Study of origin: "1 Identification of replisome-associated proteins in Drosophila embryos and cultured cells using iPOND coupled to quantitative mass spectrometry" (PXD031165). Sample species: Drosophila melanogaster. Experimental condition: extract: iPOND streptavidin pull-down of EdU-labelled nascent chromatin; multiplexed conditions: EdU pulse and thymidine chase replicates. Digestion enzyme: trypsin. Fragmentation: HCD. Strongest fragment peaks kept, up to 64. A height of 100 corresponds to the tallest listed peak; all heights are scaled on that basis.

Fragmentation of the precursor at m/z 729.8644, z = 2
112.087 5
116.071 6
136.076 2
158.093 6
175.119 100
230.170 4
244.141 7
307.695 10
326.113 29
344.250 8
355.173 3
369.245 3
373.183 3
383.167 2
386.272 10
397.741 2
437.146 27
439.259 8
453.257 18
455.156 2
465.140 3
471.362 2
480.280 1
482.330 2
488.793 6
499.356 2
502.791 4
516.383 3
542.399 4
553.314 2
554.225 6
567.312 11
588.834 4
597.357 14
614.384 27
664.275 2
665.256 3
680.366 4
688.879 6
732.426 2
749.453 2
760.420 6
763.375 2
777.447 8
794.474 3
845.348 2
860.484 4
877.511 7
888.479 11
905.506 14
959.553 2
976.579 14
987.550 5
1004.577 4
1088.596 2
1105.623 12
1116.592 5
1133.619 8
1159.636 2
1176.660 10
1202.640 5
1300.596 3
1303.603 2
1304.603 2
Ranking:
1. [TMT6plex]-RLDYQVEC[Trioxidation]R - 90%
Modified residues: a TMT 6/10/11-plex tag on the N-terminus and trioxidation on C8; Elemental formula: C57[13C]4H100N17[15N]O21S; Explained intensity: 75%; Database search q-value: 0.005; From protein: ATP synthase subunit b, mitochondrial (ATPsynB, Q94516); Protein positions: 186-194; Species: Drosophila melanogaster; Measured neutral mass: 1457.714 Da
Identified fragments:
175.12	y1
326.11	y2
455.16	y3
554.23	y4
845.35	y6
386.27	b1
499.36	b2
614.38	b3
777.45	b4
905.51	b5
453.26	b5++
1004.58	b6
502.79	b6++
1133.62	b7
567.31	b7++
158.09	y1-NH3
437.15	y3-H2O
664.28	y5-H2O
665.26	y5-NH3
482.33	b2-NH3
597.36	b3-NH3
760.42	b4-NH3
888.48	b5-NH3
987.55	b6-NH3
1116.59	b7-NH3
471.36	a2
749.45	a4
877.51	a5
976.58	a6
1105.62	a7
112.09	imm. R-NH3
136.08	imm. Y
230.17	tag ion